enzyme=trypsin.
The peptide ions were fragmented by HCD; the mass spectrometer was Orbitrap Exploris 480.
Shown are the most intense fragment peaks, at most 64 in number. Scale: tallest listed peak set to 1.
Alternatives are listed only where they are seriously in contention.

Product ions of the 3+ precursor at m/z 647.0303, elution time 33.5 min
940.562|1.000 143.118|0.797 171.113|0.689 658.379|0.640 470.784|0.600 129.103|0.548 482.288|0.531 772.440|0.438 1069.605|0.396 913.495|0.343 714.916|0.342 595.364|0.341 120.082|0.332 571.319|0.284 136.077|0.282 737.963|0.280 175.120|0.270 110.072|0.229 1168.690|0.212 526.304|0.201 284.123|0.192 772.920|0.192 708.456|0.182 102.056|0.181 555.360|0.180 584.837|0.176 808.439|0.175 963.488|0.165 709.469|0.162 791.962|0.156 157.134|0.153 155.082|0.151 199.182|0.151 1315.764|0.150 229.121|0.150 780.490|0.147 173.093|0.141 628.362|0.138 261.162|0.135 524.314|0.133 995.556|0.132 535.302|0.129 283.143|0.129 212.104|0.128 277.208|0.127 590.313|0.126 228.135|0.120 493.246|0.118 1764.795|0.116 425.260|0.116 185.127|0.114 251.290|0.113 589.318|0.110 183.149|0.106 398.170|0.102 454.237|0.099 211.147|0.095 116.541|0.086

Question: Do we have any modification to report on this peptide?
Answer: No, none.

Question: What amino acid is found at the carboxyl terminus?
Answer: Residue: arginine (R).

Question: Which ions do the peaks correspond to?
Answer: 102.06: imm. E, 120.08: imm. F, 143.12: a2+, 155.08: GP internal, 157.13: LA-CO internal, 171.11: b2+, 175.12: y1+, 185.13: LA internal, 212.10: GGP internal, 228.14: b3+, 229.12: DI internal, 261.16: IF internal, 283.14: GGPA internal, 284.12: PAD internal, 470.78: y9++, 493.25: b6-H2O+, 526.30: y10-H2O++, 535.30: y10++, 571.32: y16+++, 584.84: y11++, 658.38: y12++, 714.92: y13++, 772.44: y14++, 913.50: y18++, 940.56: y9+, 1069.61: y10+, 1168.69: y11+

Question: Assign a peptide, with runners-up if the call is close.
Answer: IGGPADIFVEPAGVKELAR (99%)